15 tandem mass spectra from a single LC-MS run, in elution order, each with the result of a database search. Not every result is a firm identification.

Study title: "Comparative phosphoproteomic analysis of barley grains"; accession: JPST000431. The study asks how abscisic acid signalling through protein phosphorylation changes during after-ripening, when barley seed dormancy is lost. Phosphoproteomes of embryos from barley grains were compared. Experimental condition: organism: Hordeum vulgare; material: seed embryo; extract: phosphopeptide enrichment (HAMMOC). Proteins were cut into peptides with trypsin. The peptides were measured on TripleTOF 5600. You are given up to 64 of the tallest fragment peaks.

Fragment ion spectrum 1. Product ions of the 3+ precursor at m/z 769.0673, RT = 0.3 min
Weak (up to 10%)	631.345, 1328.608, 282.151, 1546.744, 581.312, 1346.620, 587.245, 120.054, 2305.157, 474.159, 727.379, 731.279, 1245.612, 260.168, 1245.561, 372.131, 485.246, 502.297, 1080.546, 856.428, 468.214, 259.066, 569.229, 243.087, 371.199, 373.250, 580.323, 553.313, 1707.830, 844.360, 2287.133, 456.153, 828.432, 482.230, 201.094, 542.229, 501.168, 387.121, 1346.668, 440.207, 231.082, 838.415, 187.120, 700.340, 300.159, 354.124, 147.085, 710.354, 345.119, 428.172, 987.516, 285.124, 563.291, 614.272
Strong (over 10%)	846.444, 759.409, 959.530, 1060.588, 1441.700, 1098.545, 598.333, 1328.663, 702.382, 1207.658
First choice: VTVANIEEGGQFTISGAEEILK
Posterior probability: 90%
Close rivals: -
Molecular formula: C101H165N25O36
Matched intensity: 42%
Stretches of unproven order: V1-I6, G9-Q11, G16-K22
Annotated peaks:
y8: 846.444
y9: 959.530
y10: 1060.588
y11: 1207.658
y16: 1707.830
b8: 856.428
b11: 1098.545
b12: 1245.612
b13: 1346.668
b15: 1546.744
y8-H2O: 828.432
b8-H2O: 838.415
b11-H2O: 1080.546
b13-H2O: 1328.663

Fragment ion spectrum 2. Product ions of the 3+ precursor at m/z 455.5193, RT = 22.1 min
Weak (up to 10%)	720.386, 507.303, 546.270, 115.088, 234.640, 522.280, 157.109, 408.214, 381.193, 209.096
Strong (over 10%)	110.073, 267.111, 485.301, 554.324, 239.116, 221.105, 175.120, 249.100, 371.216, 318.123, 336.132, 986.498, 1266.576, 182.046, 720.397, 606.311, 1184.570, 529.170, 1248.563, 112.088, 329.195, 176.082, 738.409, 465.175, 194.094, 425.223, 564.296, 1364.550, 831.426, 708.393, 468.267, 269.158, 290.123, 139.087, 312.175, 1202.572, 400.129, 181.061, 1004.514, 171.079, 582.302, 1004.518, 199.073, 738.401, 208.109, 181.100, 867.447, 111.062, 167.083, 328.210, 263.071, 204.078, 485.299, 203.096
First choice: DM(ox)HEPSS(ph)PGRR
Posterior probability: 70%
Close rivals: DM(ox)HEPS(ph)SPGRR (prob. 25%)
The doubt is over which residue is modified.
Annotated peaks (best match):
y1: 175.120
y4: 485.299
b2: 263.071
b3: 400.129
b4: 529.170
y1-H2O: 157.109
y3-NH3: 371.216
y4-NH3: 468.267
y4-NH3 2+: 234.640
y5-H3PO4: 554.324
y7-H3PO4: 738.401
y8-H3PO4: 867.447
y9-H3PO4: 1004.514
b2-CH4SO: 199.073
b3-CH4SO: 336.132
b4-CH4SO: 465.175
precursor: 1364.550
Imm-H: 110.073
Imm-R-NH3: 112.088

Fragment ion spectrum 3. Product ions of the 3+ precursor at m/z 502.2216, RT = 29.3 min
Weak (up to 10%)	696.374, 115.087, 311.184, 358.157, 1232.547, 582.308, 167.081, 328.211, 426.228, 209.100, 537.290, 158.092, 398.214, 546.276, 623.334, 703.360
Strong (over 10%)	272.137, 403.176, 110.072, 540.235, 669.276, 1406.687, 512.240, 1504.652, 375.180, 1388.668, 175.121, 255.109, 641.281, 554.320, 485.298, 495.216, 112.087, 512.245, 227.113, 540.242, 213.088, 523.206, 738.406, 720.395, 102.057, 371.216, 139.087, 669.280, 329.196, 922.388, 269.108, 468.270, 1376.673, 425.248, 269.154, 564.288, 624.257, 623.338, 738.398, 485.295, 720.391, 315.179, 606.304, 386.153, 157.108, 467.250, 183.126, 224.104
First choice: RDMHEPSS(ph)PGRR
Posterior probability: 70%
Close rivals: RDMHEPS(ph)SPGRR (prob. 30%)
The doubt is over which residue is modified.
Annotated peaks (best match):
y1: 175.121
y4: 485.295
b2: 272.137
b3: 403.176
b4: 540.235
b5: 669.276
y1-H2O: 157.108
y1-NH3: 158.092
y3-NH3: 371.216
y4-NH3: 468.270
y5-H3PO4: 554.320
y7-H3PO4: 738.398
b2-NH3: 255.109
b3-NH3: 386.153
b4-NH3: 523.206
b8-H3PO4: 922.388
b11-H3PO4: 1232.547
a3: 375.180
a4: 512.240
a5: 641.281
precursor: 1504.652
internal MH: 269.108
internal PGR: 311.184
Imm-E: 102.057
Imm-H: 110.072
Imm-R-NH3: 112.087

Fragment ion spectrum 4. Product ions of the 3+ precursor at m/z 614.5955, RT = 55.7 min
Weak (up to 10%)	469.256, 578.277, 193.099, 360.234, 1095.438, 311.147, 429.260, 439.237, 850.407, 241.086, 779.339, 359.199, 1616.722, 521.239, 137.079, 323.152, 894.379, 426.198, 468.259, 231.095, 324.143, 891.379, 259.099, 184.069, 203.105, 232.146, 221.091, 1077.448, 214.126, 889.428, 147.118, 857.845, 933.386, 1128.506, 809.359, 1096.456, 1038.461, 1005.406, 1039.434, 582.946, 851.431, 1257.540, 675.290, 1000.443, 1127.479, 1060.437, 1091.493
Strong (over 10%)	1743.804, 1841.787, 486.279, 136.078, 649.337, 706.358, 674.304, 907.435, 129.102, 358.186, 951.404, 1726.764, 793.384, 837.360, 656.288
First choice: KTEEEGYGGSGYGS(ph)GRK
Posterior probability: 99%
Close rivals: -
Molecular formula: C73H113N22O32P
Matched intensity: 46%
Stretches of unproven order: K1-E3, E4-G6, S10-G11, Y12-S14, G15-K17
Annotated peaks:
y3: 360.234
y8: 891.379
y10: 1005.406
b3: 359.199
b6: 674.304
b7: 837.360
b8: 894.379
b9: 951.404
b11: 1095.438
y1-H2O: 129.102
y4-H3PO4: 429.260
y5-H3PO4: 486.279
y6-H3PO4: 649.337
y7-H3PO4: 706.358
y8-H3PO4: 793.384
y9-H3PO4: 850.407
y10-H3PO4: 907.435
b6-H2O: 656.288
b9-H2O: 933.386
b11-H2O: 1077.448
internal GY: 221.091
internal TE: 231.095
Imm-Y: 136.078

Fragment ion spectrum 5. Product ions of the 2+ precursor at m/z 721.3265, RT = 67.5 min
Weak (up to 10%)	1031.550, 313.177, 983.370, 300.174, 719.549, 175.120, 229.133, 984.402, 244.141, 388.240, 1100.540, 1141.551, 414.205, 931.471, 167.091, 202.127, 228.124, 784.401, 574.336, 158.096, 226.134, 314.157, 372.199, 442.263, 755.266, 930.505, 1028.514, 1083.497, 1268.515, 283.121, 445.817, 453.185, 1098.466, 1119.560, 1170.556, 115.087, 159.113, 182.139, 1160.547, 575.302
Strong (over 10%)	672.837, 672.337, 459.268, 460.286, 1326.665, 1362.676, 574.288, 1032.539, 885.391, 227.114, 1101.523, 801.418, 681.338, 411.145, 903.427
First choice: SRS(ph)TENIDAAAAR
Posterior probability: 70%
Close rivals: SRST(ph)ENIDAAAAR (prob. 25%)
The doubt is over which residue is modified.
Annotated peaks (best match):
y1: 175.120
y5: 459.268
y6: 574.288
y8: 801.418
b2: 244.141
b3: 411.145
b6: 755.266
b8: 983.370
y2-NH3: 229.133
y8-NH3: 784.401
y11-H3PO4: 1100.540
b2-H2O: 226.134
b2-NH3: 227.114
b4-H3PO4: 414.205
b8-H3PO4: 885.391
precursor-H3PO4 2+: 672.337

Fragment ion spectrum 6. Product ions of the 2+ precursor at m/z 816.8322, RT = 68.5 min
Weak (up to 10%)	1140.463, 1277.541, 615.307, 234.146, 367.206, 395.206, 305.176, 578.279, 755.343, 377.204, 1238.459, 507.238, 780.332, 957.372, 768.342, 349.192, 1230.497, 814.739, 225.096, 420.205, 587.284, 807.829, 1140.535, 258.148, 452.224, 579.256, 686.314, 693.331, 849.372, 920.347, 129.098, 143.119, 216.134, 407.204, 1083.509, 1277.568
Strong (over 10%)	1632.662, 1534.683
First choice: GLSHGYAS(ph)SDASDASK
Posterior probability: 95%
Close rivals: -
Molecular formula: C63H98N19O30P
Matched intensity: 22%
Stretches of unproven order: G1-S3, Y6-A7, S9-D10, S15-K16
Annotated peaks:
y2: 234.146
y3: 305.176
y4: 420.205
y5: 507.238
y6: 578.279
y8: 780.332
y12: 1238.459
b3: 258.148
b4: 395.206
b5: 452.224
b7: 686.314
y2-H2O: 216.134
y9-H3PO4: 849.372
y12-H3PO4: 1140.463
y13-H3PO4: 1277.541
b8-H3PO4: 755.343
b13-H3PO4: 1230.497
a2: 143.119
a4: 367.206
precursor-H2O 2+: 807.829

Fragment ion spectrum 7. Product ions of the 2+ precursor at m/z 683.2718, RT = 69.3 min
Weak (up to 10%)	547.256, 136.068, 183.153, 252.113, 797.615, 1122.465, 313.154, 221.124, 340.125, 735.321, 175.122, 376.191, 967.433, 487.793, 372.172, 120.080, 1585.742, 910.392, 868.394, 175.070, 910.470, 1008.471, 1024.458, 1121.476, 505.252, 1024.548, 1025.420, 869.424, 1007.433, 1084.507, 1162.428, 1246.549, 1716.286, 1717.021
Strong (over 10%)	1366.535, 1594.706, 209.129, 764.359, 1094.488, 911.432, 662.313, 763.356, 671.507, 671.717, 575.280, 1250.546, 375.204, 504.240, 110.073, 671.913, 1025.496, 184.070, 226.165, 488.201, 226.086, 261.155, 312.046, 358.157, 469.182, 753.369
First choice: SSS(ph)GGFTSAENGGK
Posterior probability: 90%
Close rivals: S(ph)SSGGFTSAENGGK (prob. 5%)
The doubt is over which residue is modified.
Molecular formula: C51H81N16O26P
Matched intensity: 20%
Stretches of unproven order: G5-F6, G12-K14
Annotated peaks (best match):
y3: 261.155
y4: 375.204
y5: 504.240
y6: 575.280
y7: 662.313
y8: 763.356
y10: 967.433
y11: 1024.458
b2: 175.070
y11-NH3: 1007.433
y12-H3PO4 2+: 547.256
Imm-F: 120.080

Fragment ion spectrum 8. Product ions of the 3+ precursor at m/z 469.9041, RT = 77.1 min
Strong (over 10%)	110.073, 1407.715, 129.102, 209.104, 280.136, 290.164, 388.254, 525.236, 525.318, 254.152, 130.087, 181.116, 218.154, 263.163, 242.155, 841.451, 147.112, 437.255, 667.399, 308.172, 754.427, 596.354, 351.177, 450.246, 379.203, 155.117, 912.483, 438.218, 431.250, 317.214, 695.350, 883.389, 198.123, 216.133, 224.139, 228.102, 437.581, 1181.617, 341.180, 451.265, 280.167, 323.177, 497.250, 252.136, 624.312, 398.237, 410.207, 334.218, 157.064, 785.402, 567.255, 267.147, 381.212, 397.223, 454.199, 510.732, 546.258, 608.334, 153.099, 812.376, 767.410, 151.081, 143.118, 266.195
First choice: KSS(ph)LASSAAHAVAK
Posterior probability: 75%
Close rivals: KS(ph)SLASSAAHAVAK (prob. 25%)
The doubt is over which residue is modified.
Annotated peaks (best match):
y1: 147.112
y2: 218.154
y3: 317.214
y4: 388.254
y5: 525.318
y5 2+: 263.163
y6: 596.354
y7: 667.399
y8: 754.427
y9: 841.451
y10: 912.483
b2: 216.133
b5: 567.255
b9: 883.389
b10 2+: 510.732
b11 2+: 546.258
y1-H2O: 129.102
y1-NH3: 130.087
y6-NH3 2+: 290.164
y13-H3PO4: 1181.617
b2-H2O: 198.123
b4-H3PO4: 398.237
b9-H3PO4: 785.402
b11-H3PO4 2+: 497.250
internal AH: 209.104
internal HAV: 308.172
internal AAHA: 351.177
Imm-H: 110.073

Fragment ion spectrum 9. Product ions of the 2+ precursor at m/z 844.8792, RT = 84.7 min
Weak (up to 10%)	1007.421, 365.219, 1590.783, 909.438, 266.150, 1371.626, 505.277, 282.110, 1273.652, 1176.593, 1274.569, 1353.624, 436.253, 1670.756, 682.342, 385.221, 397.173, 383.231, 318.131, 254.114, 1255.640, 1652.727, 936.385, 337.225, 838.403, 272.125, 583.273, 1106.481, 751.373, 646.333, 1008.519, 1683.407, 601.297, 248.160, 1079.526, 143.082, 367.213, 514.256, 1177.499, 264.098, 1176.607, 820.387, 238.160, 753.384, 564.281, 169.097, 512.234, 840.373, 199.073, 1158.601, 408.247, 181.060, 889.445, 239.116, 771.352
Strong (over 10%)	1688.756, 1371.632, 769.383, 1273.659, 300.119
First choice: (ac)-SSTPPAVAS(ph)PASEHTK
Posterior probability: 99%
Close rivals: -
Molecular formula: C68H110N19O29P
Matched intensity: 74%
Stretches of unproven order: S1-T3, P10-A11, T15-K16
Annotated peaks:
y2: 248.160
y3: 385.221
y4: 514.256
y5: 601.297
y7: 769.383
y8: 936.385
y9: 1007.421
y10: 1106.481
y12: 1274.569
y13: 1371.632
b3: 318.131
b5: 512.234
b6: 583.273
b7: 682.342
b8: 753.384
y3-H2O: 367.213
y7-H2O: 751.373
y8-H3PO4: 838.403
y9-H3PO4: 909.438
y10-H3PO4: 1008.519
y12-H3PO4: 1176.607
y13-H3PO4: 1273.652
y13-H2O: 1353.624
y15-H2O 2+: 771.352
b2-H2O: 199.073
b3-H2O: 300.119
b4-H2O: 397.173
precursor: 1688.756
internal PPA: 266.150
internal PPAV: 365.219
internal PPAVA: 436.253

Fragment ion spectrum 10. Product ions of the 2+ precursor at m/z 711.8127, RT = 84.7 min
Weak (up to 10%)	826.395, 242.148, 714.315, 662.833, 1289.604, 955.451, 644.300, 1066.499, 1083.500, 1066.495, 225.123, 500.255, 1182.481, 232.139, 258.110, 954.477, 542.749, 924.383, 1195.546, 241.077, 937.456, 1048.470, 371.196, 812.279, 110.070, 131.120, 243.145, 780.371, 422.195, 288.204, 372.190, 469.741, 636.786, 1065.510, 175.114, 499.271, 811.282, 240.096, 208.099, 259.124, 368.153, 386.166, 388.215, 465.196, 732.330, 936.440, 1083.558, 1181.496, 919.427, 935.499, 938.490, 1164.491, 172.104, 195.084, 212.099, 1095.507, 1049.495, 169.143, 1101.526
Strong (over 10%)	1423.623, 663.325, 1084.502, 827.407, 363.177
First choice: LQEQLS(ph)GSHMGR
Posterior probability: 95%
Close rivals: -
Molecular formula: C54H92N19O22PS
Matched intensity: 19%
Stretches of unproven order: L1-Q2, G7-H9, G11-R12
Annotated peaks:
y2: 232.139
y3: 363.177
y6: 644.300
y7: 811.282
y8: 924.383
y10: 1181.496
b2: 242.148
b3: 371.196
y8-H3PO4: 826.395
y10-H3PO4: 1083.500
b2-NH3: 225.123
precursor-H3PO4 2+: 662.833
Imm-H: 110.070

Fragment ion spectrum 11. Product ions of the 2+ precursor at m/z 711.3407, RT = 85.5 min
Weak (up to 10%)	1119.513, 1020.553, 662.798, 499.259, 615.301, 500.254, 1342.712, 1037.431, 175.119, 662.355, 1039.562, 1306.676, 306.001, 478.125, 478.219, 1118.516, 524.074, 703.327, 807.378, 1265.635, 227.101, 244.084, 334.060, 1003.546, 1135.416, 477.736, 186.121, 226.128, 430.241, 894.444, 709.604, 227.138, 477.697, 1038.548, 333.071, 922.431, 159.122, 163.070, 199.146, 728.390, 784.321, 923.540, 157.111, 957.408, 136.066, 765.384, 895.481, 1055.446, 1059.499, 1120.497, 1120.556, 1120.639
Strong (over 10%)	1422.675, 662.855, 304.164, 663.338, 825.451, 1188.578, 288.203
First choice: SVSRS(ph)PLPVDER
Posterior probability: 98%
Close rivals: -
Molecular formula: C56H97N18O23P
Matched intensity: 24%
Stretches of unproven order: S1-R4, P8-D10
Annotated peaks:
y1: 175.119
y2: 304.164
y5: 615.301
y6: 728.390
y7: 825.451
b4: 430.241
b7: 807.378
b10: 1118.516
y4-H2O: 500.254
b5-H3PO4: 499.259
b10-H3PO4: 1020.553
precursor-H3PO4 2+: 662.355

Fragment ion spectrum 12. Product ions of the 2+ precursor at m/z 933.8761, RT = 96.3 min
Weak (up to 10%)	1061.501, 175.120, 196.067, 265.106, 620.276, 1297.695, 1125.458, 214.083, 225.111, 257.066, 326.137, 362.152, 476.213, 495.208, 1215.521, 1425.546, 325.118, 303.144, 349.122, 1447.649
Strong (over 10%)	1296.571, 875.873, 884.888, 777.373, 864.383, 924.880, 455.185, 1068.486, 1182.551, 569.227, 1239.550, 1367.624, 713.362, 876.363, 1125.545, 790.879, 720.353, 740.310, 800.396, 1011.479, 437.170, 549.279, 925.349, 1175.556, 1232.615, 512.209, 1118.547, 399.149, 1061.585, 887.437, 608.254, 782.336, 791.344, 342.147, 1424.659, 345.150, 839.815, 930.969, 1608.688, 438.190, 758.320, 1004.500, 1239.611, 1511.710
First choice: TS(ph)SSGAGGGGGFSGGNNM(ox)LR
Posterior probability: 40%
Close rivals: TSS(ph)SGAGGGGGFSGGNNM(ox)LR (prob. 25%); T(ph)SSSGAGGGGGFSGGNNM(ox)LR (prob. 20%); TSSS(ph)GAGGGGGFSGGNNM(ox)LR (prob. 15%)
The doubt is over which residue is modified.
Annotated peaks (best match):
y1: 175.120
y4: 549.279
y6: 720.353
y7: 777.373
y8: 864.383
y9: 1011.479
y10: 1068.486
y12: 1182.551
y13: 1239.550
y13 2+: 620.276
y14: 1296.571
y15: 1367.624
y16: 1424.659
y10-CH4SO: 1004.500
y12-CH4SO: 1118.547
y18-NH3 2+: 791.344
b11-H3PO4: 758.320
precursor-H3PO4 2+: 884.888
precursor-H2O 2+: 924.880
precursor-NH3 2+: 925.349

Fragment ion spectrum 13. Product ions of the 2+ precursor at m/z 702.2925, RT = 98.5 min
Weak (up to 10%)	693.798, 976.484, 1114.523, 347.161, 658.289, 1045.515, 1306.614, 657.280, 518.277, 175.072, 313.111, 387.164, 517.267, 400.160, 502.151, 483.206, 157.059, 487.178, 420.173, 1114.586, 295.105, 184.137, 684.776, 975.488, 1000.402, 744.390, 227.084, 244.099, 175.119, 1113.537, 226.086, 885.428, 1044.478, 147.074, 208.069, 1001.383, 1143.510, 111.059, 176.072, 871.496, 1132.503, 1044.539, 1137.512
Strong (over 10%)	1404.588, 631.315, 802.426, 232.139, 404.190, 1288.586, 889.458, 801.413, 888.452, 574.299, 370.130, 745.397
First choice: SSSS(ph)SSGLGGIGDGR
Posterior probability: 45%
Close rivals: SSS(ph)SSSGLGGIGDGR (prob. 35%); SS(ph)SSSSGLGGIGDGR (prob. 10%); S(ph)SSSSSGLGGIGDGR (prob. 5%)
The doubt is over which residue is modified.
Annotated peaks (best match):
y1: 175.119
y2: 232.139
y3: 347.161
y4: 404.190
y5: 517.267
y6: 574.299
y7: 631.315
y8: 744.390
y9: 801.413
y10: 888.452
y11: 975.488
b2: 175.072
b11: 1000.402
y4-NH3: 387.164
b2-H2O: 157.059
a2: 147.074

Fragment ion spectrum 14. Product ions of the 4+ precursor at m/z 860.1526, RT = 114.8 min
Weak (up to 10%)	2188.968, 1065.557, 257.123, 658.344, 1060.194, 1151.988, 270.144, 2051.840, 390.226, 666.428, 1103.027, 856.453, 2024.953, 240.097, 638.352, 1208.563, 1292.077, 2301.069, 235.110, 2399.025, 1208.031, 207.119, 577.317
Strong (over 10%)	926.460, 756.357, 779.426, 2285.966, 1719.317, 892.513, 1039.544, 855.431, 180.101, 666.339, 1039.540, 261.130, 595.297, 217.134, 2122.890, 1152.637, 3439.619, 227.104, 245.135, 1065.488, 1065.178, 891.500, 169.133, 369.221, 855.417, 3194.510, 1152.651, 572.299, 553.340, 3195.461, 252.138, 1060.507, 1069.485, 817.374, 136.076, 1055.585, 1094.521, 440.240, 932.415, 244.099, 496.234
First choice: LM(ox)PEPTAVALLYAQQQQQLMHDNMGS(ph)GIEK
Posterior probability: 90%
Close rivals: -
Molecular formula: C144H234N39O50PS3
Matched intensity: 40%
Stretches of unproven order: L1-M2, P3-A7, Q14-K30
Annotated peaks:
y17: 2051.840
y18: 2122.890
y19: 2285.966
y20: 2399.025
y22 2+: 1292.077
b2: 261.130
b7: 756.357
b8: 855.431
b9: 926.460
b10: 1039.544
b11: 1152.637
y6-H3PO4: 572.299
y8-H3PO4: 817.374
y9-H3PO4: 932.415
y10-H3PO4: 1069.485
y18-H3PO4: 2024.953
y20-H3PO4: 2301.069
internal PTA: 270.144
internal PEPTA: 496.234
Imm-Y: 136.076

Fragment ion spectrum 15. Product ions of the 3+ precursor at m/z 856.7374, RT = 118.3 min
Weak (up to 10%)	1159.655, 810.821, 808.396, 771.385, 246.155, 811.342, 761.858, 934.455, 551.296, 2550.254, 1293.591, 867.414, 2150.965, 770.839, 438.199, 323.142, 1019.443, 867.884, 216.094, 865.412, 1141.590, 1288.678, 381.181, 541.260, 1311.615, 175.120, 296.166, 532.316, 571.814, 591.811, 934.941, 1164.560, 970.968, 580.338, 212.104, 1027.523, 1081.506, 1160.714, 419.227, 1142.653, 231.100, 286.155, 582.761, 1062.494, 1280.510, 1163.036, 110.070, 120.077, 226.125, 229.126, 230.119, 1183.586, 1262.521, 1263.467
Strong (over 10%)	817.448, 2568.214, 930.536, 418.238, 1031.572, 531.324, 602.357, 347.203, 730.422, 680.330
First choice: VSGHGLEGAGS(ph)FTEQTISQALATAR
Posterior probability: 95%
Close rivals: -
Molecular formula: C105H171N32O41P
Matched intensity: 73%
Stretches of unproven order: V1-G3, G8-A9, S11-T13
Annotated peaks:
y1: 175.120
y2: 246.155
y3: 347.203
y4: 418.238
y5: 531.324
y6: 602.357
y7: 730.422
y8: 817.448
y9: 930.536
y10: 1031.572
y11: 1159.655
y12: 1288.678
y22 2+: 1163.036
b4: 381.181
b5: 438.199
b6: 551.296
b7: 680.330
b9: 808.396
b10: 865.412
b13: 1280.510
b20 2+: 1019.443
b21: 2150.965
y2-NH3: 229.126
y11-NH3 2+: 571.814
b12-H3PO4: 1081.506
b12-H3PO4 2+: 541.260
b13-H2O: 1262.521
b14-H3PO4: 1311.615
b16-H3PO4 2+: 770.839
b16-H2O 2+: 810.821
b16-NH3 2+: 811.342
b17-NH3 2+: 867.884
b19-H3PO4 2+: 934.941
Imm-H: 110.070
Imm-F: 120.077